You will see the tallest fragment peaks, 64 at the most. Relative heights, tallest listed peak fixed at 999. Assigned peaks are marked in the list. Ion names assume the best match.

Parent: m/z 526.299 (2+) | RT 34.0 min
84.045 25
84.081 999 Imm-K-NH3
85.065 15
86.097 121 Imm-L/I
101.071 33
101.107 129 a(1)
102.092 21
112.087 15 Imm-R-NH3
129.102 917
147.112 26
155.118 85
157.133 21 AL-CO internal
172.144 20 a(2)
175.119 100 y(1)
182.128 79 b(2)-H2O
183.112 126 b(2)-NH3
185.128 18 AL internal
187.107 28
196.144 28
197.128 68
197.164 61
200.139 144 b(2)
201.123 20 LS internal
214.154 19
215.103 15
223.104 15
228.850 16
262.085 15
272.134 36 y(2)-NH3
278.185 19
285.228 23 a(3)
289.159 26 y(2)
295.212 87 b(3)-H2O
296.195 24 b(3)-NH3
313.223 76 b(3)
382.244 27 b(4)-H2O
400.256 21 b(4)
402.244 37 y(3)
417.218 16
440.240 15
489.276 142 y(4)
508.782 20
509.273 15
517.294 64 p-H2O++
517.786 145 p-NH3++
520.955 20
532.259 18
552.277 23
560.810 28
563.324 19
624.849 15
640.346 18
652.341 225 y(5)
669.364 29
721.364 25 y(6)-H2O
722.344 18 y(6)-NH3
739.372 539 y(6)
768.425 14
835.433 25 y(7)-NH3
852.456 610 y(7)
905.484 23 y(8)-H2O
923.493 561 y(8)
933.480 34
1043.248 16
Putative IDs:
* KALSYSINR (99%)
Mods: none
Cleavages seen: 8 of 8
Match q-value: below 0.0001
Protein: Oligopeptide ABC transporter (Binding lipoprotein) (BATR1942_03350, A0ABM5LUU7)
Residues: 319-327
Neutral mass: 1050.583 Da

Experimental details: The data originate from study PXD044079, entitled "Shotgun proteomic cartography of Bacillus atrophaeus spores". The sample material stems from Bacillus atrophaeus ATCC 9372. Sample details: strain: ATCC 9372; material: spores; extract: SDS-PAGE single band, trypsin digest. The peptides come from proteins digested with trypsin. Note that the instrument was Q Exactive HF.